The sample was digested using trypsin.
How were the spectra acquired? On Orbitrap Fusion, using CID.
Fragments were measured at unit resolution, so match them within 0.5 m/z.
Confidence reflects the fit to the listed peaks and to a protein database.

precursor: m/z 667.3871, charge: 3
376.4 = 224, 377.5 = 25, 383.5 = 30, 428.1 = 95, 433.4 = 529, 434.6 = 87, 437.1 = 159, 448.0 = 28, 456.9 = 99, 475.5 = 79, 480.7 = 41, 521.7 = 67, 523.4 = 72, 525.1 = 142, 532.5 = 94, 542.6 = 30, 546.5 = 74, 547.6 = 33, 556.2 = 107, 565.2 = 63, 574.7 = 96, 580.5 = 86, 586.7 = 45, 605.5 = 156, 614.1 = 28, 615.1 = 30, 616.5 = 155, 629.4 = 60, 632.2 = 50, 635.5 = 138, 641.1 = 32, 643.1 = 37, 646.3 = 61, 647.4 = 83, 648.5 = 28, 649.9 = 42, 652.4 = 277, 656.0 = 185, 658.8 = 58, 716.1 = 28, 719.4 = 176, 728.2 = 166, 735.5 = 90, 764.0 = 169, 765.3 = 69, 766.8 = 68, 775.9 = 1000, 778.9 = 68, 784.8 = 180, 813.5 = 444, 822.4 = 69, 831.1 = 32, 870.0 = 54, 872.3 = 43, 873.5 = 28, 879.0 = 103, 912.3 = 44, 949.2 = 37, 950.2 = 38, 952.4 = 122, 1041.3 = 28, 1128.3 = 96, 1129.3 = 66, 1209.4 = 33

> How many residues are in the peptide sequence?
Number of residues: 15.

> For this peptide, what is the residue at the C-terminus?
Lysine [K].

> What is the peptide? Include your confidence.
[+229.1629]-LLSGPSQESPQTLGK[+229.1629]
Probability: 0.99
Close rivals: none found

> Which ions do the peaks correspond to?
ion	m/z
y1	376.4
y1 iso1	377.5
y2	433.4
y2 iso1	434.6
y6²⁺	437.1
b7²⁺	456.9
y7²⁺	480.7
y3	546.5
y3 iso1	547.6
b9-H2O²⁺	556.2
b9²⁺	565.2
y4	647.4
y4 iso1	648.5
y10²⁺	652.4
b12²⁺	728.2
y5 or b13-H2O²⁺	775.9
b13²⁺ or b6	784.8